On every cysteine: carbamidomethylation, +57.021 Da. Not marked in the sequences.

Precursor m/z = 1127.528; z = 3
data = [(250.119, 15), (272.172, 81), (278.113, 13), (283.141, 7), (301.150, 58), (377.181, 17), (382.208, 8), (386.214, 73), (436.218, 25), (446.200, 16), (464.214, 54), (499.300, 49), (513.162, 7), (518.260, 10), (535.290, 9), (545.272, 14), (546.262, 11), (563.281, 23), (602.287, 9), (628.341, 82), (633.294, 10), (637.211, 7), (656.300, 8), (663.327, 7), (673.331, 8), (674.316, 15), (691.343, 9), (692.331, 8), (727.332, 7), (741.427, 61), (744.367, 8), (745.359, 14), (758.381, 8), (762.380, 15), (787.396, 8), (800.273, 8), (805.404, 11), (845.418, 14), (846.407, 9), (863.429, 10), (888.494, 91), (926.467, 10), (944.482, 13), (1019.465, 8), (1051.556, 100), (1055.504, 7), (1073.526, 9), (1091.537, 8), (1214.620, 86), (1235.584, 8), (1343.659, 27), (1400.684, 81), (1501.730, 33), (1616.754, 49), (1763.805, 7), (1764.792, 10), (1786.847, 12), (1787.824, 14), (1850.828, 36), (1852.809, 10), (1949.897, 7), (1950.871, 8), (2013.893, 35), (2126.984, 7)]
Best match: SVNYVGAATVEYLYSM[Oxidation]DTGEYYFLELNPR
Match confidence: very strong, 99%
Elemental formula: C154H222N34O50S
Intensity explained: 89%
Bond coverage: 23 of 28
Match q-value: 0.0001
Residues whose order the peaks leave open: S1-N3, G6-A7, V10-E11, P28-R29
Fragment assignments:
250.119: internal NY-CO
272.172: y2
278.113: internal NY
283.141: b3-H2O
301.150: b3
377.181: internal VNY
386.214: y3
436.218: a4
446.200: b4-H2O
464.214: b4
499.300: y4
513.162: internal YSM[Oxidation]D
535.290: a5
545.272: b5-H2O
546.262: b5-NH3
563.281: b5
602.287: b6-H2O
628.341: y5
663.327: y10-H2O++
673.331: b7-H2O
674.316: b7-NH3
691.343: b7
692.331: y11-NH3++
741.427: y6
744.367: b8-H2O
745.359: b8-NH3
762.380: b8
845.418: b9-H2O
846.407: b9-NH3
863.429: b9
888.494: y7
944.482: b10-H2O
1051.556: y8
1073.526: b11-H2O
1091.537: b11
1214.620: y9
1343.659: y10
1400.684: y11
1501.730: y12
1616.754: y13
1763.805: y14
1850.828: y15
1949.897: y16-CH4SO
2013.893: y16
2126.984: y17

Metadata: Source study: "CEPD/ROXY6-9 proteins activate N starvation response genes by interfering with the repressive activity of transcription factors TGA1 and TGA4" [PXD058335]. The sample was taken from Arabidopsis thaliana. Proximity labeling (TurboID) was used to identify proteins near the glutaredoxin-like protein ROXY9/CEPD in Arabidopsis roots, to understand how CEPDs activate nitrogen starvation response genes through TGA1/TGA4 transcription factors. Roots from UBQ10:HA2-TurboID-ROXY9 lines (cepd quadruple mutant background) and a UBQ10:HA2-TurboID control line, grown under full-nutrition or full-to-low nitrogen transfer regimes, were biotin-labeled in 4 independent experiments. Sample conditions: strain: Col-0; material: root; treatment: biotin 150 µM, 1 h; extract: streptavidin pull-down of biotinylated proteins. The protease used was trypsin. Spectrometer: Q Exactive HF. Fragment m/z values are singly charged equivalents where a charge could be assigned, and as recorded otherwise.